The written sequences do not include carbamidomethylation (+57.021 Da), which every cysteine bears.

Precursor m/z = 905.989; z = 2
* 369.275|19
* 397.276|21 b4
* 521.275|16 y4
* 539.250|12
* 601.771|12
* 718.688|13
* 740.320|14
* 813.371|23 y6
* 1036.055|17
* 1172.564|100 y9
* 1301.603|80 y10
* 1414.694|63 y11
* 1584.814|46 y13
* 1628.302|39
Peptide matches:
1) LLGLIEPYVYEWTSK: probable, 90%
Elemental formula: C88H131N17O24
Share of listed intensity explained: 74%
Bond coverage: 6 of 14
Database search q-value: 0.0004
Neutral mass: 1809.963 Da
Order taken from the database: G3-L4, P7-V9, Y10-E11, W12-K15

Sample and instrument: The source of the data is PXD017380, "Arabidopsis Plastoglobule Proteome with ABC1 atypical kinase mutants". Sample species: Arabidopsis thaliana. Sample details: strain: Col-0; time: 2.5 weeks growth; medium: soil, 16 hour photoperiod. Digestion enzyme: trypsin. The spectra were recorded on Q Exactive.